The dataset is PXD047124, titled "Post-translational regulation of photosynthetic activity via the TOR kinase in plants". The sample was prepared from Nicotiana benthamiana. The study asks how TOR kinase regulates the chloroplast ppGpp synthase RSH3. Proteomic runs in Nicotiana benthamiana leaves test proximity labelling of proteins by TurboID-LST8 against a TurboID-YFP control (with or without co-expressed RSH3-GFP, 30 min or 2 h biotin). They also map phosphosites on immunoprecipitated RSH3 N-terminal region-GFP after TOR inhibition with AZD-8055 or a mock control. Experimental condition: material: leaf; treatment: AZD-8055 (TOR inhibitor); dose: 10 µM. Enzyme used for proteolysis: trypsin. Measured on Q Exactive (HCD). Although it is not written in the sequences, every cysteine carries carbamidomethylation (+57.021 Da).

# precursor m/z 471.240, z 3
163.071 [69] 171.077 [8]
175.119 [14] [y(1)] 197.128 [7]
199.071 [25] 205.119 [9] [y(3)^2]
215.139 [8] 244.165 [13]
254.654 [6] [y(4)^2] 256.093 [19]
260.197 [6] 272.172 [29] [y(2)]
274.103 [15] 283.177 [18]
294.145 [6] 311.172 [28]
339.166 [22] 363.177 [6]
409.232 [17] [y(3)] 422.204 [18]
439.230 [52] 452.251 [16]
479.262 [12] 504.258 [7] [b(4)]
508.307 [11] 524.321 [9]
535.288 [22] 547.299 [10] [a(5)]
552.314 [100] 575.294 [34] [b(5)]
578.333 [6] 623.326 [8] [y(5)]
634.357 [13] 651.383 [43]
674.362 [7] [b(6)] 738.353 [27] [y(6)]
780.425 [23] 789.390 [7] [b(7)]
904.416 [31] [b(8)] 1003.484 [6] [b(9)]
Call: RPYSAVDDVHPR
Confidence: confident, 99%
Formula: C61H94N20O19 | Theoretical neutral mass: 1410.7004 Da | Share of listed intensity explained: 27% | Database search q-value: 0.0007 | Neutral mass: 1410.698 Da | Order not fixed by the main ion series: R1-S4